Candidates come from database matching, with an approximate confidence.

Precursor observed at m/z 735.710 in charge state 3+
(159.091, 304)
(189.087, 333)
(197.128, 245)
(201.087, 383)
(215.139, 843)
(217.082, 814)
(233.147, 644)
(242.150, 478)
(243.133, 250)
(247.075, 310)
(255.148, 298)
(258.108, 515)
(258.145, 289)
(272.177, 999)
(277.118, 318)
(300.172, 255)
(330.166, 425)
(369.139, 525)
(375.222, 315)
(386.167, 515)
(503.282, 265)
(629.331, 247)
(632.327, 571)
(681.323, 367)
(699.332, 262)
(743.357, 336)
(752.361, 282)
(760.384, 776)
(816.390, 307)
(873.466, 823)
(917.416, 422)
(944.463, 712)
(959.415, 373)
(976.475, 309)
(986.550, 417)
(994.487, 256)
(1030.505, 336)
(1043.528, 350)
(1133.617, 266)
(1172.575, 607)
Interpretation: EAIQEQMELFLLQEQVEK (near certain)
Calculated monoisotopic mass: 2204.1035 Da; Bond coverage: 10 of 17; Measured neutral mass: 2204.108 Da
Labelled peaks:
y3+ 375.22
y4+ 503.28
y5+ 632.33
y6+ 760.38
y7+ 873.47
y8+ 986.55
y9+ 1133.62
b2+ 201.09
b6+ 699.33
b8+ 959.42
y2-H2O+ 258.15
y6-NH3+ 743.36
b6-H2O+ 681.32
internal QEQ 386.17

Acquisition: Organism: Glycine max. Recorded for this sample: material: leaf; setting: growth chamber, vermiculite; time: 28 days after planting. The proteins were cleaved with trypsin. Mass spectrometer used: Q Exactive HF.